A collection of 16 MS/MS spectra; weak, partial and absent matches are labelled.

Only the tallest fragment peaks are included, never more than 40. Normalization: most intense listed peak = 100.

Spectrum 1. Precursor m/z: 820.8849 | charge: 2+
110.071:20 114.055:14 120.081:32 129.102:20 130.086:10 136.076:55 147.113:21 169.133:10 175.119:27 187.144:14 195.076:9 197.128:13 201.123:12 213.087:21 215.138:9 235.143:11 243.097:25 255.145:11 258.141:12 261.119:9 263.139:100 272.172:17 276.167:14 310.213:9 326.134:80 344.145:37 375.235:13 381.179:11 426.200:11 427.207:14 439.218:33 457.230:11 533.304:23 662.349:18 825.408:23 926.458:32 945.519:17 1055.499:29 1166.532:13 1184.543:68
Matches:
1. (+42.01)-AETIEETYESAVTR: 99%
Peak annotations:
175.119 → y1
276.167 → y2
375.235 → y3
533.304 → y5
662.349 → y6
825.408 → y7
926.458 → y8
1055.499 → y9
1184.543 → y10
114.055 → b1
243.097 → b2
344.145 → b3
457.230 → b4
1166.532 → y10-H2O
326.134 → b3-H2O
439.218 → b4-H2O
187.144 → int. TI-CO
197.128 → int. TI-H2O
201.123 → int. VT
215.138 → int. TI
136.076 → immonium Y

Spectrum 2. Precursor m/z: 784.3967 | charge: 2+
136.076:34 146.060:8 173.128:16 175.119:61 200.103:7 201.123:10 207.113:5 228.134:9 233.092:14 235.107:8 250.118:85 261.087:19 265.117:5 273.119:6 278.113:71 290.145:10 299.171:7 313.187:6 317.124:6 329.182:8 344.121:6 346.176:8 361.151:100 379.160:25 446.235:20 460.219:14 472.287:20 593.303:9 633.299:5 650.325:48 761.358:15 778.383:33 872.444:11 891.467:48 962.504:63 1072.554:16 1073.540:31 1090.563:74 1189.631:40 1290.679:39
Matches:
1. NYTVQALQGFGVDR: 99%
Peak annotations:
175.119 → y1
290.145 → y2
446.235 → y4
593.303 → y5
650.325 → y6
778.383 → y7
891.467 → y8
962.504 → y9
1090.563 → y10
1189.631 → y11
1290.679 → y12
278.113 → b2
379.160 → b3
273.119 → y2-NH3
633.299 → y6-NH3
761.358 → y7-NH3
1072.554 → y10-H2O
1073.540 → y10-NH3
261.087 → b2-NH3
361.151 → b3-H2O
460.219 → b4-H2O
250.118 → a2
173.128 → int. TV-CO
200.103 → int. QA
201.123 → int. TV
228.134 → int. VQ
265.117 → int. YT
299.171 → int. VQA
313.187 → int. QAL
329.182 → int. TVQ
136.076 → immonium Y

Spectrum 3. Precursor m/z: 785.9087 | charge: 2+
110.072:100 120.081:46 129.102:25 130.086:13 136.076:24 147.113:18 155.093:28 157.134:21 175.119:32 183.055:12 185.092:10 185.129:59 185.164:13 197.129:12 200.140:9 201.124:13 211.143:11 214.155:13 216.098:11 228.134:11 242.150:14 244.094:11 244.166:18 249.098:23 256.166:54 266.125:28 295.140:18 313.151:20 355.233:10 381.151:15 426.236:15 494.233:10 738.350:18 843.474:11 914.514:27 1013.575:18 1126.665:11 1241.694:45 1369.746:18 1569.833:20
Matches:
1. HQDLVALVELM(+15.99)MR: 45%
2. HQDLVALVELMM(+15.99)R: 45%
The site of the modification is ambiguous.
Peak annotations, taking the likeliest candidate:
175.119 → y1
266.125 → b2
381.151 → b3
494.233 → b4
843.474 → y7-CH4SO
914.514 → y8-CH4SO
1013.575 → y9-CH4SO
1126.665 → y10-CH4SO
1241.694 → y11-CH4SO
1369.746 → y12-CH4SO
249.098 → b2-NH3
110.072 → immonium H

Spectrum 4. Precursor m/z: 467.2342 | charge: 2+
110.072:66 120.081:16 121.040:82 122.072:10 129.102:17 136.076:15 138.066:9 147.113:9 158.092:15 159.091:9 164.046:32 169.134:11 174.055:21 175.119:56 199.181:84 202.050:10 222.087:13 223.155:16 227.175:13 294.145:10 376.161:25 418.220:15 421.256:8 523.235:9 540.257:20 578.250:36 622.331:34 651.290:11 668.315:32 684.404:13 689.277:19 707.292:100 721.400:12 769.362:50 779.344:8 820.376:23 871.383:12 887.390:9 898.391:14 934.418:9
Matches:
1. LIEC(+57.02)GWR: 99%
Peak annotations:
175.119 → y1
418.220 → y3
578.250 → y4
707.292 → y5
820.376 → y6
227.175 → b2
158.092 → y1-NH3
689.277 → y5-H2O
199.181 → a2
159.091 → immonium W

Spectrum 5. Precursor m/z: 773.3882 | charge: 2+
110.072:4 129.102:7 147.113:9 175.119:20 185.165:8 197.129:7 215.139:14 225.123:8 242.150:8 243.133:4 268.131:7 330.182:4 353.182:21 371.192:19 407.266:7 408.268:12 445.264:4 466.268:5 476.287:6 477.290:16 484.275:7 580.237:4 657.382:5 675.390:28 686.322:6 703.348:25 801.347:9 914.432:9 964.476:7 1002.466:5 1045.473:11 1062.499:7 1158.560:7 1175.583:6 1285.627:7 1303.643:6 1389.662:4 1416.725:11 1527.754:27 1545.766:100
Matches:
1. ELQLMIDEENRR: 99%
Peak annotations:
175.119 → y1
445.264 → y3
703.348 → y5
1062.499 → y8
1175.583 → y9
1303.643 → y10
1416.725 → y11
243.133 → b2
371.192 → b3
484.275 → b4
801.347 → y6-NH3
914.432 → y7-NH3
1045.473 → y8-NH3
1158.560 → y9-NH3
1285.627 → y10-H2O
225.123 → b2-H2O
353.182 → b3-H2O
466.268 → b4-H2O
215.139 → a2
1545.766 → precursor
242.150 → int. LQ

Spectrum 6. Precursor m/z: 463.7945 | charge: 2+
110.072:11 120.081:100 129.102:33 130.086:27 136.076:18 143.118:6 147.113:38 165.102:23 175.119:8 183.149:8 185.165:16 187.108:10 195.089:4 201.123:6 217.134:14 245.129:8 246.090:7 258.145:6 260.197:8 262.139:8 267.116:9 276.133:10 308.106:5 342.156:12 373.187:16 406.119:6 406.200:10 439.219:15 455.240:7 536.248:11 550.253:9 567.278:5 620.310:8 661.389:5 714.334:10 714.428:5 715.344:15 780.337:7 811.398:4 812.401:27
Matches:
1. LVGHFLLK: 90%
Peak annotations:
147.113 → y1
260.197 → y2
714.428 → y6
129.102 → y1-H2O
130.086 → y1-NH3
185.165 → a2
342.156 → int. GHF
455.240 → int. GHFL
110.072 → immonium H
120.081 → immonium F

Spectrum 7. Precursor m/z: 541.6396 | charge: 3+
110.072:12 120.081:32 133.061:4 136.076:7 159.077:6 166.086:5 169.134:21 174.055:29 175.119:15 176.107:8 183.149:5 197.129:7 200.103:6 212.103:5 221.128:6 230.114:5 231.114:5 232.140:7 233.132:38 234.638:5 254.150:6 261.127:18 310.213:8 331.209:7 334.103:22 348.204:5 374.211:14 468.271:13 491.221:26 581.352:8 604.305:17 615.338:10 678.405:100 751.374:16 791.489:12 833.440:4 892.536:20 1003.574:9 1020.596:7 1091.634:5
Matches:
1. M(+15.99)LLSAAQTLPLHVGR: 99%
Peak annotations:
175.119 → y1
232.140 → y2
331.209 → y3
468.271 → y4
234.638 → y4(2+)
581.352 → y5
678.405 → y6
791.489 → y7
892.536 → y8
1020.596 → y9
1091.634 → y10
261.127 → b2
374.211 → b3
1003.574 → y9-NH3
197.129 → b2-CH4SO
310.213 → b3-CH4SO
233.132 → a2
159.077 → int. SA
200.103 → int. AQ
212.103 → int. QT-H2O
230.114 → int. QT
348.204 → int. PLH
110.072 → immonium H

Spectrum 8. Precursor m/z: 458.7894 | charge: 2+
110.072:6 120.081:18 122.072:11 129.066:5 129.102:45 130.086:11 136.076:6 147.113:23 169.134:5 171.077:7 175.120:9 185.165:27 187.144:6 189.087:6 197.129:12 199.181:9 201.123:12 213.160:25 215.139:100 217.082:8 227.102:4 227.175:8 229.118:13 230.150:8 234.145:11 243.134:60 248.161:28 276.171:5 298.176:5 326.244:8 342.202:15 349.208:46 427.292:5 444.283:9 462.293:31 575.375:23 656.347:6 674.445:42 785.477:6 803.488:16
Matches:
1. LEVILTTK: 99%
Peak annotations:
147.113 → y1
248.161 → y2
349.208 → y3
462.293 → y4
575.375 → y5
674.445 → y6
803.488 → y7
243.134 → b2
342.202 → b3
129.102 → y1-H2O
130.086 → y1-NH3
230.150 → y2-H2O
444.283 → y4-H2O
785.477 → y7-H2O
215.139 → a2
185.165 → int. VI-CO
199.181 → int. IL-CO
201.123 → int. EV-CO
213.160 → int. VI
227.175 → int. IL
229.118 → int. EV
326.244 → int. VIL
427.292 → int. VILT

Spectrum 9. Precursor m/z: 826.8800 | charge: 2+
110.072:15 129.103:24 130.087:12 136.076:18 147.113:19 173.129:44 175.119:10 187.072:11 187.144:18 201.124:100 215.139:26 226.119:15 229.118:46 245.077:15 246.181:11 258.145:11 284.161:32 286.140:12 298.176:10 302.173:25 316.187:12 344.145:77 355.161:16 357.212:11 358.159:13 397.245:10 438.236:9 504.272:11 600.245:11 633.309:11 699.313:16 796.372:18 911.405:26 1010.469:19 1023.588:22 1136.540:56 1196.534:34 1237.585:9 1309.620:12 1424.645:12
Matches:
1. VEDLGEVDYEEEVK: 99%
Peak annotations:
147.113 → y1
246.181 → y2
504.272 → y4
633.309 → y5
796.372 → y6
911.405 → y7
1010.469 → y8
1196.534 → y10
1309.620 → y11
1424.645 → y12
229.118 → b2
344.145 → b3
129.103 → y1-H2O
130.087 → y1-NH3
357.212 → y3-H2O
201.124 → a2
187.072 → int. GE
245.077 → int. ED
286.140 → int. DLG
358.159 → int. EDL
136.076 → immonium Y

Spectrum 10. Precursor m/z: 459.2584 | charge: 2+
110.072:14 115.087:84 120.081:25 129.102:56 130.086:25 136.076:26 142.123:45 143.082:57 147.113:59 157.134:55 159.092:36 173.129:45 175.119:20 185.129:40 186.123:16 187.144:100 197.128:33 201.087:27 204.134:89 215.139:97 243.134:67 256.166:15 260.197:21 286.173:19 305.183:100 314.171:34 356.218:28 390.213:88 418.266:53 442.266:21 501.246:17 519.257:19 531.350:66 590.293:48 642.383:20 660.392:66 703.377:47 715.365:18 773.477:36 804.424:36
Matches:
1. ITLAEWGK: 99%
Peak annotations:
147.113 → y1
204.134 → y2
390.213 → y3
519.257 → y4
590.293 → y5
703.377 → y6
804.424 → y7
215.139 → b2
129.102 → y1-H2O
130.086 → y1-NH3
186.123 → y2-H2O
501.246 → y4-H2O
197.128 → b2-H2O
187.144 → a2
314.171 → int. LAE
159.092 → immonium W

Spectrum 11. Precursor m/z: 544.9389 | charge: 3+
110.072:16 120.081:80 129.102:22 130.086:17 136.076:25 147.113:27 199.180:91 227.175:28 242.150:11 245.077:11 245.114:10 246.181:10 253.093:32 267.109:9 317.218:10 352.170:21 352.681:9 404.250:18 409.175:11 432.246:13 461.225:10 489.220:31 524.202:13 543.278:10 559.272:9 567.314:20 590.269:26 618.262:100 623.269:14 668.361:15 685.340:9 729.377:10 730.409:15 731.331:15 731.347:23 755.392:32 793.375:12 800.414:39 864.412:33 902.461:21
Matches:
1. DHVHEIFSTYGTVK: 99%
Peak annotations:
147.113 → y1
246.181 → y2
404.250 → y4
567.314 → y5
668.361 → y6
755.392 → y7
902.461 → y8
253.093 → b2
489.220 → b4
245.114 → b4(2+)
618.262 → b5
731.347 → b6
129.102 → y1-H2O
130.086 → y1-NH3
461.225 → a4
590.269 → a5
267.109 → int. HE
409.175 → int. STYG
110.072 → immonium H
120.081 → immonium F
136.076 → immonium Y

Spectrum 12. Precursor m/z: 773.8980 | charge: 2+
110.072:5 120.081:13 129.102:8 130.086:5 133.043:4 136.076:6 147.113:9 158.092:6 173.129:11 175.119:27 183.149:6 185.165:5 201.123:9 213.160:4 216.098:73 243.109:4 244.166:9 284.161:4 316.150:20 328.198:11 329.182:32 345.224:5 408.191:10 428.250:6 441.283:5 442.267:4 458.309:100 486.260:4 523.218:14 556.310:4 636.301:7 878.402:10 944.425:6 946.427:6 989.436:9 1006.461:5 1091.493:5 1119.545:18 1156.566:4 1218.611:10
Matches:
1. TNIVLQNQIDC(+57.02)TK: 99%
Peak annotations:
147.113 → y1
408.191 → y3
523.218 → y4
636.301 → y5
878.402 → y7
1006.461 → y8
1119.545 → y9
1218.611 → y10
216.098 → b2
329.182 → b3
428.250 → b4
129.102 → y1-H2O
130.086 → y1-NH3
989.436 → y8-NH3
185.165 → int. IV-CO
213.160 → int. IV
243.109 → int. QN
133.043 → immonium C(cam)

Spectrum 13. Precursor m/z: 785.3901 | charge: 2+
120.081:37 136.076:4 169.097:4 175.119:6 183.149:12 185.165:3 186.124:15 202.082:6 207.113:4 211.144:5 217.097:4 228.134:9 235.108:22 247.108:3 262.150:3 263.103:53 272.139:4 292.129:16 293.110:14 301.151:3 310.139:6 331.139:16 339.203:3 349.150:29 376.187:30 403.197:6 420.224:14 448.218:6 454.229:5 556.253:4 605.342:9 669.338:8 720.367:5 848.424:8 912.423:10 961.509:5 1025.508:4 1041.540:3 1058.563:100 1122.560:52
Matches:
1. FSNVPIQDLFM(+15.99)SR: 99%
Peak annotations:
175.119 → y1
262.150 → y2
556.253 → y4
669.338 → y5
912.423 → y7
1025.508 → y8
1122.560 → y9
235.108 → b2
349.150 → b3
448.218 → b4
605.342 → y5-CH4SO
720.367 → y6-CH4SO
848.424 → y7-CH4SO
961.509 → y8-CH4SO
1058.563 → y9-CH4SO
217.097 → b2-H2O
331.139 → b3-H2O
207.113 → a2
420.224 → a4
301.151 → int. SNV
339.203 → int. PIQ
376.187 → int. DLF
454.229 → int. PIQD
120.081 → immonium F

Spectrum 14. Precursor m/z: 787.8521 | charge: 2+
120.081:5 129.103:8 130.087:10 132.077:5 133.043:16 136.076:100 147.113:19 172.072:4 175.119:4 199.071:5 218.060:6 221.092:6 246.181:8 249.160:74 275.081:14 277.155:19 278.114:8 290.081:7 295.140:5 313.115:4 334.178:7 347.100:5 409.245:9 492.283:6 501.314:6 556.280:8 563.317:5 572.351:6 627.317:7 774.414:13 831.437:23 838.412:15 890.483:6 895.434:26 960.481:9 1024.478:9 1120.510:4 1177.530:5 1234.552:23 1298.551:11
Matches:
1. LYGGC(+57.02)EGPNAM(+15.99)YVK: 99%
Peak annotations:
147.113 → y1
246.181 → y2
409.245 → y3
556.280 → y4
627.317 → y5
838.412 → y7
895.434 → y8
1024.478 → y9
1298.551 → y12
277.155 → b2
334.178 → b3
129.103 → y1-H2O
130.087 → y1-NH3
492.283 → y4-CH4SO
563.317 → y5-CH4SO
774.414 → y7-CH4SO
831.437 → y8-CH4SO
960.481 → y9-CH4SO
1120.510 → y10-CH4SO
1177.530 → y11-CH4SO
1234.552 → y12-CH4SO
249.160 → a2
218.060 → int. GC(+57.02)
221.092 → int. YG
275.081 → int. GGC(+57.02)
278.114 → int. YGG
290.081 → int. C(+57.02)E
347.100 → int. GC(+57.02)E
133.043 → immonium C(cam)
136.076 → immonium Y

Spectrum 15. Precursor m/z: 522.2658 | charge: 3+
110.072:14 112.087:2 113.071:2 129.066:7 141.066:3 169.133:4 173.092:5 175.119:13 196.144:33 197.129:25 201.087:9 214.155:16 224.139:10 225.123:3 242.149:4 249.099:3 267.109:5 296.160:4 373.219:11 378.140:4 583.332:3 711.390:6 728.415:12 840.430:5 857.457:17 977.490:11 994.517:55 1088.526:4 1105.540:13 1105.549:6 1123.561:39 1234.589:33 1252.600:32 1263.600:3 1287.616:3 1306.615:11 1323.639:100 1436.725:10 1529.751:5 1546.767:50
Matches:
1. QLAEEHEQARPTR: 99%
Peak annotations:
175.119 → y1
373.219 → y3
728.415 → y6
857.457 → y7
994.517 → y8
1123.561 → y9
1252.600 → y10
1323.639 → y11
1436.725 → y12
242.149 → b2
583.332 → y5-NH3
711.390 → y6-NH3
840.430 → y7-NH3
977.490 → y8-NH3
1105.549 → y9-H2O
1234.589 → y10-H2O
1306.615 → y11-NH3
224.139 → b2-H2O
225.123 → b2-NH3
296.160 → b3-NH3
214.155 → a2
173.092 → int. AE-CO
201.087 → int. AE
249.099 → int. EH-H2O
267.109 → int. EH
110.072 → immonium H
112.087 → immonium R-NH3

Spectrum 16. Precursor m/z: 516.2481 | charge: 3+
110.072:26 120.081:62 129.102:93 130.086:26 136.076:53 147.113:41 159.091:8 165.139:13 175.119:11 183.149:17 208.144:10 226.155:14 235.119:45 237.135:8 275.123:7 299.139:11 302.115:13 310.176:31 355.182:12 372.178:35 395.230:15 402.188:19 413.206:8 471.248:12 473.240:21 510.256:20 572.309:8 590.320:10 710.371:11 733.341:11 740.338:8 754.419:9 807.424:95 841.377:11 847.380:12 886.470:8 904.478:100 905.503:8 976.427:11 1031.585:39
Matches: no reliable match

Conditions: Organisms in this study: Spodoptera frugiperda and Trichoplusia ni. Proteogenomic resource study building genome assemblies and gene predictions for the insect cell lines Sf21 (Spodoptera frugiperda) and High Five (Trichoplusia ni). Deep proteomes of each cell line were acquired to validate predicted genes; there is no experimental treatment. Enzyme: trypsin. Where isotope peaks gave a fragment's charge, it was converted to its singly charged m/z.